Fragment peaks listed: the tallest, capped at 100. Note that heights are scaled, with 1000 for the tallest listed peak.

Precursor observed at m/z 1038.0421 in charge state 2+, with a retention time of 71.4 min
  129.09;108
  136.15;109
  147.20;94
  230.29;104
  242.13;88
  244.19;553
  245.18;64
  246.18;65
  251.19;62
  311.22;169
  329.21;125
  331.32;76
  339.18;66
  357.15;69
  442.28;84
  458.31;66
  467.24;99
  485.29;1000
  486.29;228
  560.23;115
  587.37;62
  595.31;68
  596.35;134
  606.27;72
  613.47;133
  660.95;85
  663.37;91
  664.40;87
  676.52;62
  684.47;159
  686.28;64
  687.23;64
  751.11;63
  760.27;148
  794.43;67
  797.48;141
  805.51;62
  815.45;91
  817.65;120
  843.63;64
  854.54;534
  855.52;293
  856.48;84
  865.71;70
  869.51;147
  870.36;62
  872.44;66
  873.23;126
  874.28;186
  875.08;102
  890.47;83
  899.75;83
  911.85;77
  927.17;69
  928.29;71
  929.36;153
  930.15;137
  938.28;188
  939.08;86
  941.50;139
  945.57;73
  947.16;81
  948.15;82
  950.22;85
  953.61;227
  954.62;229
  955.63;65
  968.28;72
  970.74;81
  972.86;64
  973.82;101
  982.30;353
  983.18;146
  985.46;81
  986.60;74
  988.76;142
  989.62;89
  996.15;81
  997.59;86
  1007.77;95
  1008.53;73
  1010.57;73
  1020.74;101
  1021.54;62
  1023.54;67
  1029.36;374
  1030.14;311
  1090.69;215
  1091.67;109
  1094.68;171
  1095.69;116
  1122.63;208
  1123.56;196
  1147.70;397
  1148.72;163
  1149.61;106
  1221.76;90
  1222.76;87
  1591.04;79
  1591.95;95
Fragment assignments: y1 +K at 147.20 | y2 +P at 244.19 | y3 +S at 331.32 | y5 +PG at 485.29 | y6 +Q at 613.47 | y7 +A at 684.47 | y8 +L at 797.48 | y9 +G at 854.54 | y10 +V at 953.61 | y11 +H at 1090.69 | y12 +G at 1147.70 | y16^2 at 817.65 | y17^2 +L at 874.28 | y18^2 +Q at 938.28 | y19^2 +T at 988.76 | b3 +VTQ at 329.21 | b4 +L at 442.28 | b6 +DE at 686.28 | b7 +E at 815.45 | b9 +LG at 985.46 | b10 +H at 1122.63 | b11 +V at 1221.76 | b15 at 1591.04 | y1-H2O at 129.09 | y6-H2O at 595.31 | y6-NH3 at 596.35 | y15-H2O^2 at 751.11 | b3-H2O at 311.22 | parent-H2O^2 at 1029.36 | y5 iso1 at 486.29 | y9 iso1 at 855.52 | y11 iso1 at 1091.67 | y12 iso1 at 1148.72 | b11 iso1 at 1222.76 | b15 iso1 at 1591.95
First choice: VTQLDEELGHVGLAQPGSPK (confidence 99%)
Modifications: none
Molecular formula: C90H147N25O31
Precursor mass error: +0.1 ppm
Intensity explained: 52%
Bonds covered: 17 of 19
Neutral mass: 2074.070 Da
Residues whose order the peaks leave open: D5-E6, P16-G17

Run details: The enzyme used for digestion was trypsin. How were the spectra acquired? On Orbitrap Fusion, using HCD. Low-resolution MS/MS; allow 0.5 m/z on fragment masses.